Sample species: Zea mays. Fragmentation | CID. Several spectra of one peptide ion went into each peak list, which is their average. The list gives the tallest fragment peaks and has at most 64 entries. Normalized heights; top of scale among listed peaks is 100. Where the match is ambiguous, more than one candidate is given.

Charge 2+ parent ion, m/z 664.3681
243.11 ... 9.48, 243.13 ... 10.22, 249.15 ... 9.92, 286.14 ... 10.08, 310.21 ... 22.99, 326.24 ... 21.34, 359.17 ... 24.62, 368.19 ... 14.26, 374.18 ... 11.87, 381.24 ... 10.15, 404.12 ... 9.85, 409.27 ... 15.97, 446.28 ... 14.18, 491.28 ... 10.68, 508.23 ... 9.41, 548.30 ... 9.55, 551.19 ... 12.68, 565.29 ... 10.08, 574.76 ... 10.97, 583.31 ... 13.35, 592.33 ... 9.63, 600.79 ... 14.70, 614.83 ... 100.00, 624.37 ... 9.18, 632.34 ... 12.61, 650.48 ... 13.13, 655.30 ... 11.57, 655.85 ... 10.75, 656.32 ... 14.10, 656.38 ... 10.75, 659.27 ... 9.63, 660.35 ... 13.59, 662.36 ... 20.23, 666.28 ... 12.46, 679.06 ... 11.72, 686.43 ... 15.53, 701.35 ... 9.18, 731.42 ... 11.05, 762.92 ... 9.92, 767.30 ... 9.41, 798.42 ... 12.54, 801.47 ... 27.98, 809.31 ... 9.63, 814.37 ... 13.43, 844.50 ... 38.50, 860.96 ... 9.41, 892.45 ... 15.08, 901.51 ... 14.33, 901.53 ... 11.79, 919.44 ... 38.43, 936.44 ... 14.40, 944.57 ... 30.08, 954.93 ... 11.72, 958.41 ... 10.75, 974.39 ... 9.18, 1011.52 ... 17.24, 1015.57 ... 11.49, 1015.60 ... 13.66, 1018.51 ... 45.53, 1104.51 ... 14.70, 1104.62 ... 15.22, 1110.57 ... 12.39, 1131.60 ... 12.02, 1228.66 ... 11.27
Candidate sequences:
1) VPIVC[+57.0215]VIDVDAK | very high, 99%
PTMs: carbamidomethylation on C5; Elemental formula: C59H102N14O18S; Calculated monoisotopic mass: 1326.7217 Da; Intensity explained: 31%; Bonds covered: 6 of 11
Fragment matches: internal VDA 286.14, b3 310.21, internal VC[+57.0215]V 359.17, b4 409.27, y11++ 614.83, precursor-NH3++ 655.85, y6 660.35, y8 919.44, y9 1018.51, b10 1110.57, y10 1131.60, y11 1228.66